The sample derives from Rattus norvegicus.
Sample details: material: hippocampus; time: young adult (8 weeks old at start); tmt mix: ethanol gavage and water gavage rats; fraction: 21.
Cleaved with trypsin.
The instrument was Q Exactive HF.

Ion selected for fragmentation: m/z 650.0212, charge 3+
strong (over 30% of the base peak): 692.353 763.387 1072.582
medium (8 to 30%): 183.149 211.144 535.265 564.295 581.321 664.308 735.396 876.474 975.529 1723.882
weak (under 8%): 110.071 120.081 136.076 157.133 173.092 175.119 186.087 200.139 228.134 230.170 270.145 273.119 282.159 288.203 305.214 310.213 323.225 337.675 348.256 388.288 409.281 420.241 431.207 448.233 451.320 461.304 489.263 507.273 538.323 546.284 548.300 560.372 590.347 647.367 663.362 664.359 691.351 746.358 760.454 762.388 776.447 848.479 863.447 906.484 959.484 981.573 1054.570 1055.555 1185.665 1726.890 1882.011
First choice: [TMTpro]-DSGQAIPLVVESC[Carbamidomethyl]IR, 99%
Modifications: a TMTpro tag on the N-terminus and carbamidomethylation on C13 | Elemental formula: C77[13C]7H143N21[15N]2O27S | Monoisotopic mass: 1947.0420 Da | Mass error: -0.1 ppm | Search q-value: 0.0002 | Protein's organism: Rattus norvegicus | Order taken from the database: L8-V10
Explained peaks: y1 +R = 175.119; y2 +I = 288.203; y3 +C[Carbamidomethyl] = 448.233; y4 +S = 535.265; y5 +E = 664.308; y8 +LVV = 975.529; y9 +P = 1072.582; b1 +[TMTpro]-D = 420.241; b2 +S = 507.273; b3 +G = 564.295; b4 +Q = 692.353; b5 +A = 763.387; b6 +I = 876.474; y3-NH3 = 431.207; y9-H2O = 1054.570; y9-NH3 = 1055.555; b2-H2O = 489.263; b3-H2O = 546.284; b5-NH3 = 746.358; a4 = 664.359; a5 = 735.396; a6 = 848.479; internal-IP-CO = 183.149; internal-GQ = 186.087; internal-IP = 211.144; internal-SGQ = 273.119; internal-PLV = 310.213; internal-PLVV = 409.281; internal-PLVVE = 538.323; intact tag = 305.214